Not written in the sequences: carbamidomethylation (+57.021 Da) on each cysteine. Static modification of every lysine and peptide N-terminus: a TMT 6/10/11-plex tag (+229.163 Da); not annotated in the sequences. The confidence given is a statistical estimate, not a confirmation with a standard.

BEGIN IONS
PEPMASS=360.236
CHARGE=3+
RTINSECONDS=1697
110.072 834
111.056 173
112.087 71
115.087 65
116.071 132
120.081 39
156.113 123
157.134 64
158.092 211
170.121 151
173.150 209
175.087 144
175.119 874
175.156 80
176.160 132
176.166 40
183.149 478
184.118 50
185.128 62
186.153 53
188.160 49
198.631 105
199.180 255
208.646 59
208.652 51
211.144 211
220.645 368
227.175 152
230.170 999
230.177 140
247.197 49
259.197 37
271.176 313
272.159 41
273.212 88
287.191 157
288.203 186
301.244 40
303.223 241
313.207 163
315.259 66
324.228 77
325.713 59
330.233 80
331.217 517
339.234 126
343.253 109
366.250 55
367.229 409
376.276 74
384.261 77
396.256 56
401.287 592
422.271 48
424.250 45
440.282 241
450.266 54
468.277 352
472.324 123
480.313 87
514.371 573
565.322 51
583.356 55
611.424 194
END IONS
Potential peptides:
- THPLLLR - 50%
- THPLLIR - 50%
Precursor neutral mass: 1077.686 Da
Fragment ions (first sequence): 110.072 immonium H, 112.087 immonium R-NH3, 158.092 y1-NH3, 175.119 y1, 183.149 PL-CO internal, 199.180 LL-CO internal, 211.144 PL internal, 227.175 LL internal, 230.170 whole tag, 271.176 y2-NH3, 288.203 y2, 303.223 a1, 324.228 PLL internal, 331.217 b1, 384.261 y3-NH3, 396.256 b5(2+), 401.287 y3, 440.282 a2, 450.266 b2-H2O, 468.277 b2, 514.371 y4, 611.424 y5

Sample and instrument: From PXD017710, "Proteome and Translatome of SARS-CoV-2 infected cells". The sample was obtained from Homo sapiens. Recorded for this sample: run type: fraction series; material: cells; fraction: 7. Digestion enzyme: trypsin. Instrument = Q Exactive HF; fragmentation = HCD.